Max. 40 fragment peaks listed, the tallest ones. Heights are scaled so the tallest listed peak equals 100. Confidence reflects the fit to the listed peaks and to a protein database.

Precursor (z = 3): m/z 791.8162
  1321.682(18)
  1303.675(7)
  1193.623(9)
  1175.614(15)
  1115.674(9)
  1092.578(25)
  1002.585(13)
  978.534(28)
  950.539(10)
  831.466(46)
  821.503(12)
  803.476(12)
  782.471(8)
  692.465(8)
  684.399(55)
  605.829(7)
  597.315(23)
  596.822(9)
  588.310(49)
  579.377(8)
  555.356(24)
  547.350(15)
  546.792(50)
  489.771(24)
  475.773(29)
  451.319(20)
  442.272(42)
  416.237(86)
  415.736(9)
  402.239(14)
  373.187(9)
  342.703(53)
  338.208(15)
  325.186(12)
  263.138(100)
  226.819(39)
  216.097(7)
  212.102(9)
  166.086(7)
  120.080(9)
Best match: NK[+304.2071]QVIDIPNLIELQK[+304.2071]
Confidence in the match: 90%
Other contenders: none
Precursor error: -0.9 ppm
Intensity explained: 11%
Bond coverage: 8 of 14
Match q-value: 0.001
Source protein: DNA-directed RNA polymerase subunit beta (rpoB, Q6MJ09)
Residues: 30-44
Measured neutral mass: 2372.427 Da
Matched peaks: b3++ at 338.21 | y1+ at 451.32 | b2+ at 547.35 | y2+ at 579.38 | y3+ at 692.47 | y4+ at 821.50 | b6+ at 1002.59 | b7+ at 1115.67

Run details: Digest: trypsin. Instrument: Orbitrap Fusion Lumos.